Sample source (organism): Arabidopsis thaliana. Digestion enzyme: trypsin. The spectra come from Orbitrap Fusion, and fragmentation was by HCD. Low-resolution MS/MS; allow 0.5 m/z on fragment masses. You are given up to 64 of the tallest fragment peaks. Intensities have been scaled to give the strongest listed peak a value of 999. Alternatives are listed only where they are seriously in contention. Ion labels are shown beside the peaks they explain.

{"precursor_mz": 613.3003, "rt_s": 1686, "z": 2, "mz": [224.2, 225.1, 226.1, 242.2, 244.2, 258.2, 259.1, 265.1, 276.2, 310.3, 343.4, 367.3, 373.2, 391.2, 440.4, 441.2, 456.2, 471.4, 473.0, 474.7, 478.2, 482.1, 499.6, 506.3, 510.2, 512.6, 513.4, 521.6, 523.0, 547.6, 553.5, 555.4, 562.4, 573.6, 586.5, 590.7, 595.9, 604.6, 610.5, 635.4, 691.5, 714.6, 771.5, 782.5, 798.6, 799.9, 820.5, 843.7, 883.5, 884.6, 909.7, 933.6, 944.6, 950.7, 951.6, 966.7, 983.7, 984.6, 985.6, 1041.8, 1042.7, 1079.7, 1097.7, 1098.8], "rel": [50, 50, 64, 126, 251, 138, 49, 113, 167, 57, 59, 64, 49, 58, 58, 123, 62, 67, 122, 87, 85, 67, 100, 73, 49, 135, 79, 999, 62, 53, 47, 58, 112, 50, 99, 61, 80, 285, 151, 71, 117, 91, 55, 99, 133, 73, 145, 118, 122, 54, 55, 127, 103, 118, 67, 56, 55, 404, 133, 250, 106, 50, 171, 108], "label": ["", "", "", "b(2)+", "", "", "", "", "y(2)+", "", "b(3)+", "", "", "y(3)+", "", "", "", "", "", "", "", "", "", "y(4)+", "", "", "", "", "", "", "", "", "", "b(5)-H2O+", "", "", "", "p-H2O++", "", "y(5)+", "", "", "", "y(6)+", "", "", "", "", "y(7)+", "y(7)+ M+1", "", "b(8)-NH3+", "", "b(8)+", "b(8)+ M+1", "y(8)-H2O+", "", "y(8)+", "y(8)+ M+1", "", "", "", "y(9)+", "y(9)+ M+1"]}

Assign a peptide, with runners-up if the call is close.
KLTTFEDDEK - 99%

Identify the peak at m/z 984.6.
m/z 984.6: y(8)+, the last 8 residues (TTFEDDEK), charge 1+.

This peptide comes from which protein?
V-type proton ATPase catalytic subunit A (VHA-A, O23654), residues 8 to 17.